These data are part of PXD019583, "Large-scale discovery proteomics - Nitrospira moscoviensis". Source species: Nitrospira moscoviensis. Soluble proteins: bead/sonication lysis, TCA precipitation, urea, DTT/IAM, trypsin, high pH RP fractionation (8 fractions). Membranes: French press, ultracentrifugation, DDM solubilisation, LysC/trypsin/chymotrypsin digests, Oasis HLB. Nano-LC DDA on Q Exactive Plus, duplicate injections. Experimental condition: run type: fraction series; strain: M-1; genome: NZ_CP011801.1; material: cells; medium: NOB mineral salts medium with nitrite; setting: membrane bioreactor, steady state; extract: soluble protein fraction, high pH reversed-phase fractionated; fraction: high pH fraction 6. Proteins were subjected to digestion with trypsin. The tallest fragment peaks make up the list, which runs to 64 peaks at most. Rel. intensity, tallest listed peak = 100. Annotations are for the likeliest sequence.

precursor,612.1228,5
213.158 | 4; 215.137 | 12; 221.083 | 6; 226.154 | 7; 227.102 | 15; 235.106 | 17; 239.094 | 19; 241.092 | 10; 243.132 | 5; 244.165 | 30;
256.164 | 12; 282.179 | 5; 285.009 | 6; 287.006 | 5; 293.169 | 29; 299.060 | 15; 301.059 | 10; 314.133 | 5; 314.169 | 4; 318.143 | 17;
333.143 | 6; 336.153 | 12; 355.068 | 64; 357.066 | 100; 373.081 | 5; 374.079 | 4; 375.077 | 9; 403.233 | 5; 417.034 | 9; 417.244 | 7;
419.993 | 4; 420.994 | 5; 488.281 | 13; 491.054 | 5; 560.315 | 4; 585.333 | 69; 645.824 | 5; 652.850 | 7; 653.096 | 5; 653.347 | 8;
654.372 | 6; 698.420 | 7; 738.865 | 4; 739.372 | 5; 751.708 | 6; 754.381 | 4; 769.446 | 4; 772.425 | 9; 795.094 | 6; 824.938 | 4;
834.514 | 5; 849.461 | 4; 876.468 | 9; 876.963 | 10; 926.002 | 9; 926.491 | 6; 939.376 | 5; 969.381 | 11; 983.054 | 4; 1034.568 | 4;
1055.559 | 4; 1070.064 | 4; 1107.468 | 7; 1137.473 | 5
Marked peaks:
- y2-18, 226.15
- b2, 235.11
- y2, 244.17
- b3-18, 318.14
- b3, 336.15
- y7, 834.51
Hits:
* SFTLPESVEEGGVKAEYKDGVLNLHLPK: 60%
Observed mass: 3055.578 Da